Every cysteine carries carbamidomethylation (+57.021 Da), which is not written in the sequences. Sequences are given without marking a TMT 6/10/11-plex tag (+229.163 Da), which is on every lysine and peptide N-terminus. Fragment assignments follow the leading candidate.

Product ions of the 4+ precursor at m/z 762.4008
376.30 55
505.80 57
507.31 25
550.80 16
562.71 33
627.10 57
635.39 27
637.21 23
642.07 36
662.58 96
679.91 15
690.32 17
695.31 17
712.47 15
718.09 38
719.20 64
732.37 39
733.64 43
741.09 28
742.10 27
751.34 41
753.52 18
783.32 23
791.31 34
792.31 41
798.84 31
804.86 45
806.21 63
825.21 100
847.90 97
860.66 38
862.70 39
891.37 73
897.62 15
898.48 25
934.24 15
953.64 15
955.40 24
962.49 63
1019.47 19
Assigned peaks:
  376.30 y1
  507.31 y2
  635.39 y3
  862.70 y10(2+)
  627.10 b9(2+)
  662.58 b10(2+)
  719.20 b11(2+)
  783.32 b12(2+)
  804.86 b17(3+)
  891.37 b19(3+)
  505.80 b7(2+) or y6(2+)
  642.07 y12(3+) or b13(3+)
  679.91 y13(3+) or b14(3+)
  962.49 y12(2+) or b13(2+)
  1019.47 y13(2+) or b14(2+)
Proposed sequence: AHLSENELEALEKNDMEQMK (confidence 0.99)
Precursor error: +0.7 ppm; Matched intensity: 45%; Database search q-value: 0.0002; From protein: RNA-binding protein 10 (RBM10, P98175); Taxon: Homo sapiens

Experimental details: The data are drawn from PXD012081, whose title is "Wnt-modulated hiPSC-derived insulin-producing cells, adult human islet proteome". organism=Homo sapiens. Recorded for this sample: run type: fraction series; material: hiPSC-derived pancreatic endocrine cells and adult pancreatic islets (mixed in TMT pool); extract: basic pH reversed-phase peptide fraction. For digestion, trypsin was used. Mass spectrometer Orbitrap Fusion, fragmentation CID. Low-resolution MS/MS; allow 0.5 m/z on fragment masses.